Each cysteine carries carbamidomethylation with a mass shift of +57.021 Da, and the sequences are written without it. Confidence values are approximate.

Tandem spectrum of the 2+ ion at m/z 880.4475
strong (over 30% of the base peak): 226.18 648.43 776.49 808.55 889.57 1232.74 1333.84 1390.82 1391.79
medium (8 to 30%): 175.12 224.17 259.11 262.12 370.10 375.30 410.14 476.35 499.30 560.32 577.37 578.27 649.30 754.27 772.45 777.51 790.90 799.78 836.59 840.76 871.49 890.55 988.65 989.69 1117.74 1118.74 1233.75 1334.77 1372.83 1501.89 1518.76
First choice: SGPQGTDEVLQATTISR
Assignment confidence: secure
Modified residues: none; Elemental formula: C72H122N22O29; Calculated mass: 1758.8748 Da; Error: +3.2 ppm; Bond coverage: 15 of 16; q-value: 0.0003; Protein match: Enoyl-CoA hydratase/isomerase domain-containing protein (Tb11.01.1910, Q383R4); Residues: 707-723; Taxon: Trypanosoma brucei
Annotation:
175.12  y1
224.17  b3-18
262.12  y2
370.10  b4
375.30  y3
410.14  b5-17
476.35  y4
560.32  y5-17
577.37  y5
578.27  y5+i
648.43  y6
649.30  y6+i
754.27  b8-18
772.45  b8
776.49  y7
777.51  y7+i
808.55  y15^2
889.57  y8
890.55  y8+i
988.65  y9
989.69  y9+i
1117.74  y10
1118.74  y10+i
1232.74  y11
1233.75  y11+i
1333.84  y12
1334.77  y12+i
1372.83  y13-18
1390.82  y13
1391.79  y13+i
1501.89  y14-17
1518.76  y14

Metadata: Organism: Trypanosoma brucei. Conditions of this sample: strain: procyclic form 29-13; material: mitochondrial extract; extract: streptavidin pulldown of biotinylated proteins; genotype: RESC8-TurboID, RESC14 RNAi. Digestion was done with trypsin. Mass spectrometer Orbitrap Fusion Lumos, fragmentation HCD. MS2 resolution: low (0.5 m/z tolerance).